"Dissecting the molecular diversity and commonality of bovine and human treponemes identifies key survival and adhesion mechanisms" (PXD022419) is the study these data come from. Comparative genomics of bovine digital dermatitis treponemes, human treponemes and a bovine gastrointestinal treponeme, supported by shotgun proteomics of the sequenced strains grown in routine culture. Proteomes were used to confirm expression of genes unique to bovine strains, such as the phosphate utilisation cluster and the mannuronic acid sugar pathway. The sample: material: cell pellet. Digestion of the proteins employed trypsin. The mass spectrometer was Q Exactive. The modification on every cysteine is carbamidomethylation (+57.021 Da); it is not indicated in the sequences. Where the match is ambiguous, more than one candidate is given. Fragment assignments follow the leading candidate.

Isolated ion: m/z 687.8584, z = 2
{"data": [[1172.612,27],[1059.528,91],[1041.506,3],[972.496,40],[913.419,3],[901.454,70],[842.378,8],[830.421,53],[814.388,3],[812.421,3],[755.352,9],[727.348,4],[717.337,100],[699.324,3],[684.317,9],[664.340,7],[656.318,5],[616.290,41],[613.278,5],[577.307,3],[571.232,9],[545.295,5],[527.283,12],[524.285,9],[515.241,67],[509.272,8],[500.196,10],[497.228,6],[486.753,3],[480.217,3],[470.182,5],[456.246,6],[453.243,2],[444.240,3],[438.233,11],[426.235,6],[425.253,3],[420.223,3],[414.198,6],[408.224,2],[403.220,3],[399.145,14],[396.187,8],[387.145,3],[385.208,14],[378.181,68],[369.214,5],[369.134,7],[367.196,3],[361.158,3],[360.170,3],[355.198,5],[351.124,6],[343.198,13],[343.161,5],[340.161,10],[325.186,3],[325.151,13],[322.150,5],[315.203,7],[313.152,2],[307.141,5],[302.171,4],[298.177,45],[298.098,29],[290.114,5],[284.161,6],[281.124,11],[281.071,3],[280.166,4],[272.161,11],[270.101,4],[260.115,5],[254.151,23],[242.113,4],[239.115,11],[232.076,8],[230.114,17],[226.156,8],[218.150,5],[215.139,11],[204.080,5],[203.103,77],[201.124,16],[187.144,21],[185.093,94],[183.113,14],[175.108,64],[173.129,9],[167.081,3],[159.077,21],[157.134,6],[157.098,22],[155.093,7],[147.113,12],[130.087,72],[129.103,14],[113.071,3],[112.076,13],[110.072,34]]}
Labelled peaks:
m/z 147.11: y1
m/z 218.15: y2
m/z 378.18: y3
m/z 515.24: y4
m/z 616.29: y5
m/z 717.34: y6
m/z 830.42: y7
m/z 901.45: y8
m/z 972.50: y9
m/z 486.75: y9^2
m/z 1059.53: y10
m/z 1172.61: y11
m/z 203.10: b2
m/z 403.22: b4
m/z 545.30: b6
m/z 129.10: y1-18
m/z 130.09: y1-17
m/z 201.12: y2-17
m/z 360.17: y3-18
m/z 361.16: y3-17
m/z 497.23: y4-18
m/z 699.32: y6-18
m/z 185.09: b2-18
m/z 298.18: b3-18
m/z 385.21: b4-18
m/z 456.25: b5-18
m/z 527.28: b6-18
m/z 175.11: a2
m/z 159.08: SA internal
m/z 187.14: TL-28 internal
m/z 204.08: CA-28 internal
m/z 215.14: TL internal
m/z 230.11: SAA internal
m/z 232.08: CA internal
m/z 239.12: TH internal
m/z 254.15: LSA-18 internal
m/z 270.10: HC-28 internal
m/z 272.16: LSA internal
m/z 284.16: TLS-18 internal
m/z 298.10: HC internal
m/z 302.17: TLS internal
m/z 322.15: TTH-18 internal
m/z 340.16: TTH internal
m/z 343.20: LSAA internal
m/z 369.13: HCA internal
m/z 399.15: THC internal
m/z 453.24: ITTH internal
m/z 470.18: THCA internal
m/z 500.20: TTHC internal
m/z 110.07: immonium H
Suggested sequence: TTLSAAITTHCAK, secure
Precursor mass error: +3.6 ppm | Backbone bonds with an ion: 11 of 12 | Protein match: Elongation factor Tu (tuf, A0AA87NW34) | Position in protein: 26-38 | Neutral mass: 1373.702 Da | Residues whose order the peaks leave open: none